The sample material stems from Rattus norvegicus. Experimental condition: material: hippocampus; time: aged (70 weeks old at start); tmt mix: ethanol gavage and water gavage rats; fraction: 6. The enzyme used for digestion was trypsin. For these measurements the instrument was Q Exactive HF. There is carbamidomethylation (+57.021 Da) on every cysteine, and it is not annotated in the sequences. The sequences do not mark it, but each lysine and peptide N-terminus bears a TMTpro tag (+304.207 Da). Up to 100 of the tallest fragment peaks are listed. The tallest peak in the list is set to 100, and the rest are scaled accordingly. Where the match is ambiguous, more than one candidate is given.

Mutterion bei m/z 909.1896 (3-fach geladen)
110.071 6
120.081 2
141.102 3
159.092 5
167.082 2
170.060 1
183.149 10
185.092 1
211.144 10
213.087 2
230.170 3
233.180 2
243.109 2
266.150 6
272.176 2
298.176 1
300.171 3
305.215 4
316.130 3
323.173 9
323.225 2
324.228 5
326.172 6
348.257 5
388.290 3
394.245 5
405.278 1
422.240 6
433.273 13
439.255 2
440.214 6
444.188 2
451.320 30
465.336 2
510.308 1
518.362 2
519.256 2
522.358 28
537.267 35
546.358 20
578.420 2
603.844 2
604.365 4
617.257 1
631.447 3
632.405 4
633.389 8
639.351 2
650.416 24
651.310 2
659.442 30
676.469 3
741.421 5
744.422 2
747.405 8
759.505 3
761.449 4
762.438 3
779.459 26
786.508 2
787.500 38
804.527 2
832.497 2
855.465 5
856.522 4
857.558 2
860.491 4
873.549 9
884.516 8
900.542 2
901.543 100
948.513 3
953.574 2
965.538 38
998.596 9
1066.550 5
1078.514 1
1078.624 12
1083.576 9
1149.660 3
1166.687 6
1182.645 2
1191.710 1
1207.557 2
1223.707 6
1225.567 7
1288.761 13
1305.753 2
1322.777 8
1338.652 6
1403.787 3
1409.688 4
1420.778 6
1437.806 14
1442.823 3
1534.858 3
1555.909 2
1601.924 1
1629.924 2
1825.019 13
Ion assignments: 901.543: b5 | 787.500: b4 | 965.538: y5 | 537.267: internal PPAGVD | 451.320: y1 | 659.442: b3 | 522.358: y2 | 779.459: y4 | 650.416: y3 | 546.358: b2 | 1437.806: b11 | 433.273: b1 | 1825.019: y14 | 1288.761: y8 | 1078.624: y6 | 183.149: internal PI-CO | 211.144: internal PI | 998.596: b6 | 873.549: a5 | 323.173: internal PPAG | 884.516: b5-NH3 | 633.389: y3-NH3 | 1322.777: b10 | 422.240: internal PPAGV | 1166.687: b8 | 1223.707: b9 | 266.150: internal PPA | 440.214: internal PAGVD | 326.172: internal DPI | 1420.778: b11-NH3 | 159.092: Imm-W | 324.228: internal PII | 305.215: whole tag | 761.449: y4-H2O | 632.405: y3-H2O | 759.505: a4 | 1403.787: y9 | 300.171: internal IW | 631.447: a3 | 1149.660: b8-NH3 | 948.513: y5-NH3 | 316.130: internal WE | 1534.858: b12 | 762.438: y4-NH3 | 518.362: a2 | 243.109: internal QN | 439.255: internal DPII | 213.087: internal DP | 272.176: internal IW-CO | 639.351: internal PIIWE | 444.188: internal WEQ | 1305.753: b10-NH3 | 1629.924: b13-H2O | 405.278: a1 | 510.308: internal PIIW | 185.092: internal DP-CO | 1191.710: y7
Potential peptides: {"QLLQNPPAGVDPIIWEQAK": 0.99}
Molecular formula: C113[13C]14H203N27[15N]4O34; Explained intensity: 82%; Protein's organism: Rattus norvegicus